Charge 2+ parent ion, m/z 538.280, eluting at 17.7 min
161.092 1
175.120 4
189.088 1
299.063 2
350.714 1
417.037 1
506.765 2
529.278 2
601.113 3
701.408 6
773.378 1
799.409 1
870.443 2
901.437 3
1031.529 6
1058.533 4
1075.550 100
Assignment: TSADREIQR
Estimated confidence: very strong, 99%
Formula: C42H74N16O17
Explained intensity: 86%
Bonds covered: 4 of 8
Source protein: 26S proteasome regulatory subunit 10B (PSMC6, P62333)
Organism: Homo sapiens
Observed mass: 1074.545 Da
Order not fixed by the main ion series: T1-S2, A3-D4, R5-I7
Fragment ions:
- parent, 1075.550
- y5, 701.408
- y1, 175.120
- b8, 901.437
- parent-H2O++, 529.278
- y7-NH3, 870.443
- b7, 773.378
- y6-NH3, 799.409
- b2, 189.088
- a2, 161.092

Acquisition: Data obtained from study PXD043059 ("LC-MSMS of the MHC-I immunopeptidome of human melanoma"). The sample was taken from Homo sapiens. Sample details: extract: MHC class I immunoprecipitated peptides. Enzyme: none (no digestion step). Measured on orbitrap.